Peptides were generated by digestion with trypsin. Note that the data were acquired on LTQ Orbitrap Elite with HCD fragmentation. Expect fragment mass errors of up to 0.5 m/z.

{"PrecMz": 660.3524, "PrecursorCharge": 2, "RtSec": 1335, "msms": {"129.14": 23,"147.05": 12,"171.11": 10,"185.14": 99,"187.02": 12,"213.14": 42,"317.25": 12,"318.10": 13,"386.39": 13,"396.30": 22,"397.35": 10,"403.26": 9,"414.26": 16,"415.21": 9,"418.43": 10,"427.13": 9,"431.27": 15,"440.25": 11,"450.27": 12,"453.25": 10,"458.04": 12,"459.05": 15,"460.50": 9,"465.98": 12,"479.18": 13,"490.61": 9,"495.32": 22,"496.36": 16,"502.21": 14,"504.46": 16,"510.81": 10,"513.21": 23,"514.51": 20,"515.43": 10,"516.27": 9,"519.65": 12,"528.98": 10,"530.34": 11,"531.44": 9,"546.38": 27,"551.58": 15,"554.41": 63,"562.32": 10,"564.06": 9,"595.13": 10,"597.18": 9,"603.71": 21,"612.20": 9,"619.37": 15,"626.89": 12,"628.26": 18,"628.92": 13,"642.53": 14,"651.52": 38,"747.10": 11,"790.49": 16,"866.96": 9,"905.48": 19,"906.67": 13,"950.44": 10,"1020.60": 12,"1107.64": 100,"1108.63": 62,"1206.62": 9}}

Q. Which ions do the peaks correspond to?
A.
- y(1)-H2O, 129.14
- y(1), 147.05
- a(2), 185.14
- b(2), 213.14
- b(4), 415.21
- y(8)^2+, 453.25
- y(9)^2+, 510.81
- b(5), 530.34
- y(5), 546.38
- y(10)^2+, 554.41
- p-H2O^2+, 651.52
- y(7), 790.49
- y(8), 905.48
- y(8) 13C, 906.67
- y(9), 1020.60
- y(10), 1107.64
- y(10) 13C, 1108.63
- y(11), 1206.62

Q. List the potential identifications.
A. IVSDDMIGRVSK - very strong

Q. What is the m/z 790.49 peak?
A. The ion at m/z 790.49 is y(7), corresponding to the last 7 residues (MIGRVSK), charge 1+.

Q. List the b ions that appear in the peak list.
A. b2, b4 and b5.

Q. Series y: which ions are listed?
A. y1, y5, y7, y8, y9, y10 and y11.